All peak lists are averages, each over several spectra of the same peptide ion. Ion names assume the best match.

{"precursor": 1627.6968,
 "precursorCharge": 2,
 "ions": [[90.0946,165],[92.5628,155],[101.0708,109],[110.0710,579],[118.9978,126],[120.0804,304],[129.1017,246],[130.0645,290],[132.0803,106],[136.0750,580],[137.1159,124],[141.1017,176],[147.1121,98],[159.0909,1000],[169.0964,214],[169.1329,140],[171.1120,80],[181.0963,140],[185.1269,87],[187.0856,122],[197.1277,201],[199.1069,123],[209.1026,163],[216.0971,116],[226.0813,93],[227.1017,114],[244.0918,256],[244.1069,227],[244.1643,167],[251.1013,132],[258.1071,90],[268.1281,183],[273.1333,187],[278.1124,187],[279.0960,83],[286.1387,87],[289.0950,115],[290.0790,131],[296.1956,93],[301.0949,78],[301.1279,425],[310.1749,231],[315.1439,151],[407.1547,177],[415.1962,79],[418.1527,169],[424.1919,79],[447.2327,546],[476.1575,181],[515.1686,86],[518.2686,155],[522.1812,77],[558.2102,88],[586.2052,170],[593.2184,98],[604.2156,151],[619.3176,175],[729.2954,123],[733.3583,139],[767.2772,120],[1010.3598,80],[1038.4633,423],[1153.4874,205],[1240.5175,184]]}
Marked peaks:
mz,ion
101.0708,a2
110.0710,Imm-H
120.0804,Imm-F
129.1017,y1-H2O
136.0750,Imm-Y
147.1121,y1
159.0909,Imm-W
171.1120,internal PT-CO
181.0963,internal PT-H2O
199.1069,internal PT
209.1026,internal AH
216.0971,internal NT
226.0813,internal NE-H2O
227.1017,internal EP
244.0918,internal NE
244.1069,internal GW
251.1013,internal DY-CO
268.1281,internal PTS-H2O
273.1333,internal HY-CO
278.1124,internal YN
279.0960,internal DY
286.1387,internal PTS
290.0790,internal CAD
301.1279,internal HY
310.1749,y2
315.1439,b3
407.1547,internal YNE
418.1527,b4
424.1919,internal NTAH
447.2327,y3
476.1575,internal WCAD
518.2686,y4
522.1812,internal DYNE
586.2052,b6-H2O
604.2156,b6
619.3176,y5
733.3583,y6
767.2772,b7
1010.3598,b9
1038.4633,y9
1153.4874,y10
1240.5175,y11
Candidate: AGWCADYNEPTSFLNTMLSN(+0.98)SSMNTAHYK
Reliability: 98%
Alternative assignments: nothing close
Modified residues: deamidation on N20 | Intensity explained: 76% | Bond coverage: 14 of 28 | Taxon: Escherichia coli | Residues whose order the peaks leave open: A1-W3, A5-D6, N8-E9, P10-L18, S21-M23

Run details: This one is from Escherichia coli. Which fragmentation method? HCD.